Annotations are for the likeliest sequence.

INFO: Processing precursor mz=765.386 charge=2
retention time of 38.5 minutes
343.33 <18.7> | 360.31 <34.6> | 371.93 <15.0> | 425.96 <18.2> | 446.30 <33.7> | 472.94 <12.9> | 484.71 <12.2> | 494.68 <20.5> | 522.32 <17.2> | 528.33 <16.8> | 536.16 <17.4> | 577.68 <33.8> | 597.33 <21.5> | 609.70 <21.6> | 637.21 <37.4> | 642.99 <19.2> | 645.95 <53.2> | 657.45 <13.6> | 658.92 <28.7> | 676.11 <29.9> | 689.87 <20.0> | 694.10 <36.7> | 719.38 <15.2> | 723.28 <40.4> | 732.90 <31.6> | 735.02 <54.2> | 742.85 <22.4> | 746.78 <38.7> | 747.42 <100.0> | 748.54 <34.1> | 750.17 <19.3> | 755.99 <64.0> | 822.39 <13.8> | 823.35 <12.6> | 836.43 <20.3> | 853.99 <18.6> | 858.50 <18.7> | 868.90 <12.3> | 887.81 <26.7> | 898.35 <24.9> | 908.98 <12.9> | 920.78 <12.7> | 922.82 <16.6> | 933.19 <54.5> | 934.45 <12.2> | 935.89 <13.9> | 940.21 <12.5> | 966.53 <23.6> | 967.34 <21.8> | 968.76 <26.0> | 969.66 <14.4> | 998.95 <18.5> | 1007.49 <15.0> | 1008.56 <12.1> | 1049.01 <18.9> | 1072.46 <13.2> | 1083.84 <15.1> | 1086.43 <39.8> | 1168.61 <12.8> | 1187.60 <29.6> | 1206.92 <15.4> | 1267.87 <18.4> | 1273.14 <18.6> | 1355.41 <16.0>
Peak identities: 343.33 (b3); 446.30 (y4); 676.11 (b6-H2O); 694.10 (b6); 723.28 (y6); 755.99 (prec-H2O²⁺); 836.43 (y7); 1086.43 (y9); 1187.60 (y10); 1355.41 (b12)
Peptide: NDLTSYINYTGLR
How sure: 0.99
Modified residues: none; Calculated monoisotopic mass: 1528.7522 Da; Explained intensity: 21%; Backbone bonds with an ion: 6 of 12; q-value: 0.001; Protein's organism: Akkermansia muciniphila; Precursor neutral mass: 1528.757 Da; Order taken from the database: N1-L3, S5-Y6, N8-Y9, T10-L12

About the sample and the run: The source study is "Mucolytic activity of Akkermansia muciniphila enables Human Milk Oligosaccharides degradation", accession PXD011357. In terms of species, the sample is from Akkermansia muciniphila ATCC BAA-835. Conditions of this sample: strain: Muc T (ATCC BAA-835); material: cells; genotype: wild type; medium: basal medium with 0.5% purified mucin; time: 15 h. The proteins had been digested by trypsin. Run on LTQ Orbitrap, fragmented with CID. Expect fragment mass errors of up to 0.5 m/z.